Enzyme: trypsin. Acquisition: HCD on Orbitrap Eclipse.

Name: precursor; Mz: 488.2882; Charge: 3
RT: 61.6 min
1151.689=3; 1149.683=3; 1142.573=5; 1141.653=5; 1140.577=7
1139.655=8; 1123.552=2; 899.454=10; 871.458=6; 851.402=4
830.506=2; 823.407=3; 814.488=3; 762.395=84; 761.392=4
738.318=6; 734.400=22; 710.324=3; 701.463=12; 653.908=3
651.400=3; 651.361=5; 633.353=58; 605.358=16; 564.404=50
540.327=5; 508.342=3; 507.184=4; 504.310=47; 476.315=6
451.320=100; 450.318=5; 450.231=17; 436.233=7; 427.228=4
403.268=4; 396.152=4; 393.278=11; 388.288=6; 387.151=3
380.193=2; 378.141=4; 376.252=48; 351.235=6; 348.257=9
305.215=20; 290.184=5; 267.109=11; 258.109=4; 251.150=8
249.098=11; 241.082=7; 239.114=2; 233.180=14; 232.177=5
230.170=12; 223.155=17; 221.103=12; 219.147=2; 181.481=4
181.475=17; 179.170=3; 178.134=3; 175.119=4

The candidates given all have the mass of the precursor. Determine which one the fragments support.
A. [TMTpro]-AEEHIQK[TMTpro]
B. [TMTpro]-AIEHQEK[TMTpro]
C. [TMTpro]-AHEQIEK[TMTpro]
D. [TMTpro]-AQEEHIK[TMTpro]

Answer: D, [TMTpro]-AQEEHIK[TMTpro].

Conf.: 98%
What each peak is:
* 223.155 = int(HI-CO)
* 239.114 = int(EH-CO)
* 249.098 = int(EH-H2O)
* 251.150 = int(HI)
* 258.109 = int(QE)
* 267.109 = int(EH)
* 305.215 = tag ion
* 348.257 = a1
* 351.235 = y3++
* 376.252 = b1
* 378.141 = int(EEH-H2O)
* 380.193 = int(EHI)
* 387.151 = int(QEE)
* 396.152 = int(EEH)
* 450.231 = b5++
* 451.320 = y1
* 476.315 = a2
* 504.310 = b2
* 564.404 = y2
* 605.358 = a3
* 633.353 = b3
* 701.463 = y3
* 734.400 = a4
* 762.395 = b4
* 830.506 = y4
* 871.458 = a5
* 899.454 = b5